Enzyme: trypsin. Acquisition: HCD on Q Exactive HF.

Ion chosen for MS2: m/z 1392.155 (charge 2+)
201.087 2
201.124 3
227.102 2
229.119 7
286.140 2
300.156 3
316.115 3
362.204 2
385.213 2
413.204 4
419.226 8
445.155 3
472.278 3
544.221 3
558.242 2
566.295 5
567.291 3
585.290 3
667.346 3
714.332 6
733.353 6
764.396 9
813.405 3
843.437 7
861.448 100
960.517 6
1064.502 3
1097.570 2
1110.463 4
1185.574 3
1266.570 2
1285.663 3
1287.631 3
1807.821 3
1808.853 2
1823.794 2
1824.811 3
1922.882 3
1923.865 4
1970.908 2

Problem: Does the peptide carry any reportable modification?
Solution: Yes. To be listed: carbamidomethylation on C11.

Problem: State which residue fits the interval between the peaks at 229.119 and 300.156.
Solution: The gap equals 71.037 and corresponds to alanine (A), which has a residue mass of 71.037.

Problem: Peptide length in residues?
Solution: Length: 26 residues.

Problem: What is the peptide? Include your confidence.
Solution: VEAEDLGVYFC(cam)SQSTHVPPTFGGGTK (prob. 99%)

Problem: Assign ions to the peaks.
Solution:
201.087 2 internal EA
201.124 3 a2
227.102 2 unassigned
229.119 7 b2
286.140 2 internal DLG
300.156 3 b3
316.115 3 internal AED
362.204 2 y4
385.213 2 unassigned
413.204 4 unassigned
419.226 8 y5
445.155 3 internal EAED
472.278 3 unassigned
544.221 3 b5
558.242 2 unassigned
566.295 5 y6
567.291 3 unassigned
585.290 3 unassigned
667.346 3 y7
714.332 6 b7
733.353 6 unassigned
764.396 9 y8
813.405 3 b8
843.437 7 y9-H2O
861.448 100 y9
960.517 6 y10
1064.502 3 unassigned
1097.570 2 y11
1110.463 4 unassigned
1185.574 3 unassigned
1266.570 2 unassigned
1285.663 3 y13
1287.631 3 unassigned
1807.821 3 unassigned
1808.853 2 unassigned
1823.794 2 b16
1824.811 3 b16 M+1
1922.882 3 unassigned
1923.865 4 unassigned
1970.908 2 y18

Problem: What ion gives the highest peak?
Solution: The annotation at m/z 861.448 is y9, which stands for the last 9 residues (PPTFGGGTK), charge 1+.